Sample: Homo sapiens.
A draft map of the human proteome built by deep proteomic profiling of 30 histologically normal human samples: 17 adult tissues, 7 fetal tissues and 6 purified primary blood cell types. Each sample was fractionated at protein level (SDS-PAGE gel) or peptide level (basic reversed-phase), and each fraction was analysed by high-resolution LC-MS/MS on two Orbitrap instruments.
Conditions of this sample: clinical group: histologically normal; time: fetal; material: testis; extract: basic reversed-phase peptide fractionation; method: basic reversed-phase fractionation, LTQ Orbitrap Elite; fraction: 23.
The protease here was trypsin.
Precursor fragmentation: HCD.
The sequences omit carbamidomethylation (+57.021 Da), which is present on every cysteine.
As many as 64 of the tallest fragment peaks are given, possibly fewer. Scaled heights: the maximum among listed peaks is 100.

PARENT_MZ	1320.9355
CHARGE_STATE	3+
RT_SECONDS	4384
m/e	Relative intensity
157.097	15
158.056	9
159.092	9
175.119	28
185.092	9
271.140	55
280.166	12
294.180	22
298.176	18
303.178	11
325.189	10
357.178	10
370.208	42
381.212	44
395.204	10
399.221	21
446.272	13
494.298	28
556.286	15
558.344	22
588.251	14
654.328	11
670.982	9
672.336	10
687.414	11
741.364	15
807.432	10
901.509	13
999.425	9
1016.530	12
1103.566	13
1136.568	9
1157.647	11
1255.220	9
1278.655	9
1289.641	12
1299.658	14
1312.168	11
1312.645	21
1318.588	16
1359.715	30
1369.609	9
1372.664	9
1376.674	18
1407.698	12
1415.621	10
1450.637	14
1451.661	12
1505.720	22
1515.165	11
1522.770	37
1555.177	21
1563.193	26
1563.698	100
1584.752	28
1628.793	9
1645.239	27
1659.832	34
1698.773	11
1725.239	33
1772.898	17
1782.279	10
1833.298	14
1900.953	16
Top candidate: SPLTICYPEYTGSN[+0.9840]TYEEAAAYIQCQFEDLNRR (prob. 0.30); or SPLTICYPEYTGSNTYEEAAAYIQCQ[+0.9840]FEDLNRR (prob. 0.30); or SPLTICYPEYTGSNTYEEAAAYIQ[+0.9840]CQFEDLNRR (prob. 0.30)
The peaks do not settle the modification site.
Protein's organism: Homo sapiens
Fragment annotation (top candidate): y26++ 1563.698; b4-H2O+ 381.212; y28++ 1725.239; y1+ 175.119; b5-H2O+ 494.298; y27++ 1645.239; y4+ 558.344; b4+ 399.221; y26-NH3++ 1555.177; b3+ 298.176; y22++ 1318.588; a2+ 157.097; y24++ 1450.637; b13-H2O+ 1451.661; b3-H2O+ 280.166; y25++ 1515.165; b6-H2O+ 654.328; b6+ 672.336; b2+ 185.092